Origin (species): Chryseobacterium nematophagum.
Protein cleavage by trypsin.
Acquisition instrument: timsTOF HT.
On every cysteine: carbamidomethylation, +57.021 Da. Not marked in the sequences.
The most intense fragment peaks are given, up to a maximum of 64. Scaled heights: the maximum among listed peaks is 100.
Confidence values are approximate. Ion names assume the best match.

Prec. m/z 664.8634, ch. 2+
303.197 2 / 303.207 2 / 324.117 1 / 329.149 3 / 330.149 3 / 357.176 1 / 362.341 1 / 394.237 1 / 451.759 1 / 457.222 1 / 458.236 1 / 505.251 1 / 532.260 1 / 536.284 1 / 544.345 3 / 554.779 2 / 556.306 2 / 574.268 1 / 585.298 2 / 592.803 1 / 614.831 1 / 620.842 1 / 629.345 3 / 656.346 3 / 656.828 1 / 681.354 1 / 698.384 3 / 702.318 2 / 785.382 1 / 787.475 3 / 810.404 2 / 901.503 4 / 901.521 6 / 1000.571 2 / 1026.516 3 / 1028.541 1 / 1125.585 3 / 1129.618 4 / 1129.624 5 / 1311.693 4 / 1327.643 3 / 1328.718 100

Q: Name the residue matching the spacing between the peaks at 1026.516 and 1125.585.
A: The match is valine (V): gap 99.069, residue mass 99.068.

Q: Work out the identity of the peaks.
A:
ion	m/z
y3 +VGK	303.207
y5 +QL	544.345
y7 +KD	787.475
y7^2+	394.237
y8 +N	901.503
y9 +V	1000.571
y10 +E	1129.624
y11^2+ +Q	629.345
b3 +AQE	329.149
b7	785.382
b8^2+ +Q	457.222
b9 +L	1026.516
b10 +V	1125.585
y10-H2O^2+	556.306
y11-NH3^2+	620.842
b9-NH3^2+	505.251
b10-NH3^2+	554.779
p-NH3^2+	656.346
p	1328.718
internal QEV	357.176

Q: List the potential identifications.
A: AQEVNKDQLVGK
Est. probability: 0.99
Not ruled out: none in contention